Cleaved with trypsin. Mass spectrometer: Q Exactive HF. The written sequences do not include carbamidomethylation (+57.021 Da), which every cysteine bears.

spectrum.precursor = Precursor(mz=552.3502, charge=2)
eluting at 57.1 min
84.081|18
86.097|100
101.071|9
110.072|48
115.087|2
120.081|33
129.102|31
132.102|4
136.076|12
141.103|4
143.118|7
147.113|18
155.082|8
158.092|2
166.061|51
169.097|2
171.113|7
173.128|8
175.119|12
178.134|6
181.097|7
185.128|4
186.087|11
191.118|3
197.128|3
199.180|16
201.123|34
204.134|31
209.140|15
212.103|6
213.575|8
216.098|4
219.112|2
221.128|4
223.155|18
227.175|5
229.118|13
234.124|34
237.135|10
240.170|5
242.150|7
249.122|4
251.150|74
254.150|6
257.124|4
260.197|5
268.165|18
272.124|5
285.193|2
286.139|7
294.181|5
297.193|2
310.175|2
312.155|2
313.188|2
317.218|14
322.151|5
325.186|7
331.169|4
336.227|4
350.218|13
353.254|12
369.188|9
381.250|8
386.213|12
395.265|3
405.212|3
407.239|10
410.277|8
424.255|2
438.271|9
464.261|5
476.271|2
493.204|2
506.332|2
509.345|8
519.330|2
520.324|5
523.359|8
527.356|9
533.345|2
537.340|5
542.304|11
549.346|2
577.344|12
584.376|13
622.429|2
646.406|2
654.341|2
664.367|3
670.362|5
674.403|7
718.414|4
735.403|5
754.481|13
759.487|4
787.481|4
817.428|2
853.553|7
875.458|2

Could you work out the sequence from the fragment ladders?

For the precursor at m/z 552.3502 in charge state 2+, the neutral mass is 1102.686 Da.

y ladder as read from the C-terminus, with water plus a proton (19.018) as the base:
y1 147.113: +128.095 = K
y2 204.134: +57.021 = G
y3 317.218: +113.084 = L/I
y5 527.356: +210.138 = a mass that would fit L/I + P
y6 584.376: +57.020 = G
y8 754.481: +170.105 = a mass that would fit A + V, or G + L/I
y9 853.553: +99.072 = V
Between the last y ion and the whole peptide (MH+): 250.14 = a mass that would fit H + L/I

Start at 1.007 (a proton) and follow the b series from the N-terminus:
b2 251.150: +250.143 = a mass that would fit H + L/I
b3 350.218: +99.068 = V
b4 407.239: +57.021 = G
b5 520.324: +113.085 = L/I
b6 577.344: +57.020 = G
b7 674.403: +97.059 = P
b8 787.481: +113.078 = L/I
Beyond the last b ion, up to the whole peptide (MH+, less water): 298.20 = residues left unassigned

What the steps support is <gap 250.143>VGLGPLLGK; they leave the rest open. L is written for L/I.

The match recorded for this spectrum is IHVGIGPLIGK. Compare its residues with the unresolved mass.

250.143 Da is IH, whose residues add up to 250.143.
Calculated mass 1102.686 Da; observed 1102.686 Da.

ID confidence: confident, 99%
Ion assignments:
84.08,imm K-NH3
86.10,imm L/I
110.07,imm H
129.10,y1-H2O
147.11,y1
204.13,y2
223.16,a2
251.15,b2
268.17,int(IGP)
317.22,y3
325.19,int(GIGP)
350.22,b3
381.25,int(IGPL)
407.24,b4
520.32,b5
527.36,y5
577.34,b6
584.38,y6
646.41,a7
674.40,b7
754.48,y8
759.49,a8
787.48,b8
853.55,y9